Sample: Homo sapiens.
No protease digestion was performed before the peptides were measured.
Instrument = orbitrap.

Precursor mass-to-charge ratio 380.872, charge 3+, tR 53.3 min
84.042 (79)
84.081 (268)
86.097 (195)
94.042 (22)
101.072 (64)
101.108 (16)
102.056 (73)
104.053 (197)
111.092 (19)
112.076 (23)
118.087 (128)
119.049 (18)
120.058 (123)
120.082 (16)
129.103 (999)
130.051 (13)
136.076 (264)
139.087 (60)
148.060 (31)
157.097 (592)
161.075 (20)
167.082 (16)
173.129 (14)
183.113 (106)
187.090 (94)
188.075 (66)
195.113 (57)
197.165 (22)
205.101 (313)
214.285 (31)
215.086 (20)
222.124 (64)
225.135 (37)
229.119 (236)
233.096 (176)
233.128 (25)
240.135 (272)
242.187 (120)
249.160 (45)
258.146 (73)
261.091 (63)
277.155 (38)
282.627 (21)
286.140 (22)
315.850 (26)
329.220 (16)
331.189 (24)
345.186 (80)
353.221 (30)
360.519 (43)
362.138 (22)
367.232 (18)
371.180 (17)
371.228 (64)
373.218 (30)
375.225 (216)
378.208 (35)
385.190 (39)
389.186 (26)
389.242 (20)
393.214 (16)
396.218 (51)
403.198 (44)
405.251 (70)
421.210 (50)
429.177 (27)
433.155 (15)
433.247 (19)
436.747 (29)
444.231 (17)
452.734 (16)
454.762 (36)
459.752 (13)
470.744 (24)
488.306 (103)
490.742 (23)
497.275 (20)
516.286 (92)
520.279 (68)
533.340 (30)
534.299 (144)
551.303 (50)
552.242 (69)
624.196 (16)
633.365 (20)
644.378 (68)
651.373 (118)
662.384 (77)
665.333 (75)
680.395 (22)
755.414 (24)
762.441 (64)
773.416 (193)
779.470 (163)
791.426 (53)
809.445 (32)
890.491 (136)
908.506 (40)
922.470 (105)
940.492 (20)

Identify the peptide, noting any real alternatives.
TMEKYLKEV
Posterior probability: 99%

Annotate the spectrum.
84.081: imm K-NH3
86.097: imm L/I
101.108: imm K
102.056: imm E
104.053: imm M
118.087: y1
136.076: imm Y
205.101: a2
215.086: b2-H2O
229.119: y2-H2O
233.096: b2
353.221: internal LKE-H2O
362.138: b3
371.228: internal LKE
375.225: y3
389.186: internal MEK
403.198: internal EKY-H2O
405.251: internal KYL
421.210: internal EKY
454.762: y7^2
488.306: y4
520.279: y8^2
633.365: y5-H2O
651.373: y5
762.441: y6-NH3
779.470: y6
890.491: y7-H2O
908.506: y7

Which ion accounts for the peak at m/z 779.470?
The ion observed at m/z 779.470 is y6. It represents the last 6 residues (KYLKEV), charge 1+.

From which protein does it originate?
Choline kinase alpha (CHKA, P35790), residues 252 to 260.